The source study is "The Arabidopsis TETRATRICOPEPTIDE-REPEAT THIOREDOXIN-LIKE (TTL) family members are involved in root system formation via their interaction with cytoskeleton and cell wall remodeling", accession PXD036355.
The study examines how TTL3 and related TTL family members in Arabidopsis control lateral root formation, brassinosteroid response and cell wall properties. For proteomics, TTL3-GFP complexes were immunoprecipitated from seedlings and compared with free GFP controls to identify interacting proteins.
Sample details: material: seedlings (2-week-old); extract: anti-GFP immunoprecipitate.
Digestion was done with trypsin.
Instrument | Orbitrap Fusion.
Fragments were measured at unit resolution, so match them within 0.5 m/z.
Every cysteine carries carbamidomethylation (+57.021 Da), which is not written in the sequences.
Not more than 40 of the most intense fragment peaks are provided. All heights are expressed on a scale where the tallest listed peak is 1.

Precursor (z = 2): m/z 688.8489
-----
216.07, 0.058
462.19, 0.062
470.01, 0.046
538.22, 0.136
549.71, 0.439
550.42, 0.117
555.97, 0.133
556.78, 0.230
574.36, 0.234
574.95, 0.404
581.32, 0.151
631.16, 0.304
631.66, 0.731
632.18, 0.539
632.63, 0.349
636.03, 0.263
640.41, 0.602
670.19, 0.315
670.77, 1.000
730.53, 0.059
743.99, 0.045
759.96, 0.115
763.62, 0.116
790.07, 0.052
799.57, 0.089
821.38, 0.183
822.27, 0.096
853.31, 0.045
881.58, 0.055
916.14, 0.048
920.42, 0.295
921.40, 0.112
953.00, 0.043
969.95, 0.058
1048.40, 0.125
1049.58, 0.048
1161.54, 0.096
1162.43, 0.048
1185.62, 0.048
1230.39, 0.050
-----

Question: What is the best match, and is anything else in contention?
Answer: {"SQIKVETEGEEK": "high, 99%"}

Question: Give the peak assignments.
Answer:
mz,ion
920.42,y8
574.36,y5-NH3
821.38,y7
581.32,y10 2+
538.22,b5-H2O
1048.40,y9
921.40,y8 13C
822.27,y7 13C
1161.54,y10
462.19,y4
216.07,b2
1230.39,b11
1049.58,y9 13C
1162.43,y10 13C